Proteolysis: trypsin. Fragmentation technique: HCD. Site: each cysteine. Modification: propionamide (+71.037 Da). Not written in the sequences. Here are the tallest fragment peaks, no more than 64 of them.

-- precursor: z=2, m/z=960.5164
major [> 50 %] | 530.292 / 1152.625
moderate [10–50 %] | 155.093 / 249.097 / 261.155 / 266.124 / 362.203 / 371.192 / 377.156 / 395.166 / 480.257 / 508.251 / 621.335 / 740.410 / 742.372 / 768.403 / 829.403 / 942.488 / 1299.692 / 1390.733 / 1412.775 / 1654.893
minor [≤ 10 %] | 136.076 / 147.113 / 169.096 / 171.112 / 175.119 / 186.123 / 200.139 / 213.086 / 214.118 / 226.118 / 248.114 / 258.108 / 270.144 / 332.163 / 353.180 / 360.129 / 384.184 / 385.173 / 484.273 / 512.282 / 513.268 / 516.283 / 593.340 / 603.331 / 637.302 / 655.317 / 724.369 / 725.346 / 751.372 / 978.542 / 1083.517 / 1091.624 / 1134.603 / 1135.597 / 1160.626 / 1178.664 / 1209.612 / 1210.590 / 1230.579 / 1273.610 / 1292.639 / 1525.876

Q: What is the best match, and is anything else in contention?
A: HQEIIFPILSPDPATNK (high, 99%)

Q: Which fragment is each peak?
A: 147.113 is y1 +K; 261.155 is y2 +N; 362.203 is y3 +T; 530.292 is y5 +PA; 742.372 is y7 +PD; 829.403 is y8 +S; 942.488 is y9 +L; 1152.625 is y11 +PI; 1299.692 is y12 +F; 1412.775 is y13 +I; 1654.893 is y15 +EI; 266.124 is b2 +HQ; 395.166 is b3 +E; 508.251 is b4 +I; 621.335 is b5 +I; 768.403 is b6 +F; 978.542 is b8 +PI; 1091.624 is b9 +L; 1178.664 is b10 +S; 1390.733 is b12 +PD; 512.282 is y5-H2O; 513.268 is y5-NH3; 725.346 is y7-NH3; 1135.597 is y11-NH3; 248.114 is b2-H2O; 249.097 is b2-NH3; 377.156 is b3-H2O; 751.372 is b6-NH3; 480.257 is a4; 593.340 is a5; 740.410 is a6; 169.096 is internal PA; 213.086 is internal PD; 258.108 is internal QE; 270.144 is internal PAT; 353.180 is internal QEI-H2O; 371.192 is internal QEI; 384.184 is internal PATN; 385.173 is internal DPAT; 484.273 is internal QEII

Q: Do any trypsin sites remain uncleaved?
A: None were missed.

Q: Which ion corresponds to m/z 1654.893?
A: The ion at m/z 1654.893 is y15, corresponding to the last 15 residues (EIIFPILSPDPATNK), charge 1+.

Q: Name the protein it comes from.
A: Cytochrome f (petA, G9FI52, Phaeocystis antarctica), residues 152 to 168 (shared; other genes: 1).

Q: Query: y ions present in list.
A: y1, y2, y3, y5, y7, y8, y9, y11, y12, y13 and y15.